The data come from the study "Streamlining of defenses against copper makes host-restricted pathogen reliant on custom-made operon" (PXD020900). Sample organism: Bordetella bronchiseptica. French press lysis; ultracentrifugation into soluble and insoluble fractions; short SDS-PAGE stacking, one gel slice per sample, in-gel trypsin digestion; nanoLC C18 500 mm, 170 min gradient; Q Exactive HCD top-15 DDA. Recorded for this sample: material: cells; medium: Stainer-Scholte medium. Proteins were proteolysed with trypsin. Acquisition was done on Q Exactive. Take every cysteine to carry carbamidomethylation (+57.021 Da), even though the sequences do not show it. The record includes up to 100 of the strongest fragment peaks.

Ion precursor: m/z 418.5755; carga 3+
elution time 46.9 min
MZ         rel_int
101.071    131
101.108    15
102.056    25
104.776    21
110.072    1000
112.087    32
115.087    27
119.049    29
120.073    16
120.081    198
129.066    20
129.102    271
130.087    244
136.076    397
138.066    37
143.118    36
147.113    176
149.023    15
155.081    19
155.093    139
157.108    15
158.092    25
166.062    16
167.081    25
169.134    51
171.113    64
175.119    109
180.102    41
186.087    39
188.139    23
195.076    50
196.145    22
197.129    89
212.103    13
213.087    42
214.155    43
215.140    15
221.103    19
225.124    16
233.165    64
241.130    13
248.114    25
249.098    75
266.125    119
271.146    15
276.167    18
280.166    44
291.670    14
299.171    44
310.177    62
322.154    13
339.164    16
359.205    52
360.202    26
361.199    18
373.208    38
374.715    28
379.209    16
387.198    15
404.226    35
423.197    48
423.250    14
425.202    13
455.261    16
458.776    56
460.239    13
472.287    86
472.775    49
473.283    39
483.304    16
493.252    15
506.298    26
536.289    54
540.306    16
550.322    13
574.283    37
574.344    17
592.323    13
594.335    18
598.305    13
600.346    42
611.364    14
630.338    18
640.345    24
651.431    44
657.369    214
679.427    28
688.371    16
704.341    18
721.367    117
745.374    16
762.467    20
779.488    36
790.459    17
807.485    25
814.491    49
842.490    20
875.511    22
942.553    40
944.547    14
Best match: HQLNVRPVYK - very strong
PTMs: none
Backbone bonds with an ion: 7 of 9
Source protein: Carbamoyl phosphate synthase large chain (carB, A0ABR4R870)
Species: Bordetella bronchiseptica
Observed mass: 1252.705 Da
Residues the ladder does not order: H1-Q2, P7-V8
Peak identities: immonium Q = 101.07; immonium K = 101.11; immonium H = 110.07; immonium R-NH3 = 112.09; y1-H2O = 129.10; y1-NH3 = 130.09; immonium Y = 136.08; y1 = 147.11; internal-PV-CO = 169.13; internal-PV = 197.13; b2-H2O = 248.11; b2-NH3 = 249.10; b2 = 266.13; y2 = 310.18; b3-H2O = 361.20; b6^2 = 374.72; b3 = 379.21; internal-QLNV = 455.26; b8^2 = 472.78; internal-LNVR = 483.30; b4 = 493.25; y4 = 506.30; y9-NH3^2 = 550.32; b5 = 592.32; y7 = 875.51; b8 = 944.55